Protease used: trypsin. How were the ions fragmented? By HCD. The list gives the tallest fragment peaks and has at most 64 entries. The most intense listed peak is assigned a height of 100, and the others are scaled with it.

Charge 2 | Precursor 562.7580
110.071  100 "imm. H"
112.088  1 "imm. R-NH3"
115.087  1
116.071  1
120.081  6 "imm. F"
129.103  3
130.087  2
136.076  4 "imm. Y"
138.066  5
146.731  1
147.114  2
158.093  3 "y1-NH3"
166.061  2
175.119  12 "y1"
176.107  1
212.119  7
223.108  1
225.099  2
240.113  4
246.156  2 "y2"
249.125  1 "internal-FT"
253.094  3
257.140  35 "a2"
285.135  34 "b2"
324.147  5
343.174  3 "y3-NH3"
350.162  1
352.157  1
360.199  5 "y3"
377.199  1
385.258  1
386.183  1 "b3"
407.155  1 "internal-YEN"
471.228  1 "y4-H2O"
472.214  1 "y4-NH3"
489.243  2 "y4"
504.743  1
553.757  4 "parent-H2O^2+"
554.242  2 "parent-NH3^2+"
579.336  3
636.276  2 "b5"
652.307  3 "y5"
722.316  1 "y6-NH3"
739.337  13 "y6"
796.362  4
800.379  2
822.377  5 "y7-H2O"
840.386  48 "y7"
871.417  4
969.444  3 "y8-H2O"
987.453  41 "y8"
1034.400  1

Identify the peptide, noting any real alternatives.
HFTSYENAR (0.99)

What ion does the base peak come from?
m/z: 110.071 | Ion: imm. H | Description: the immonium ion of histidine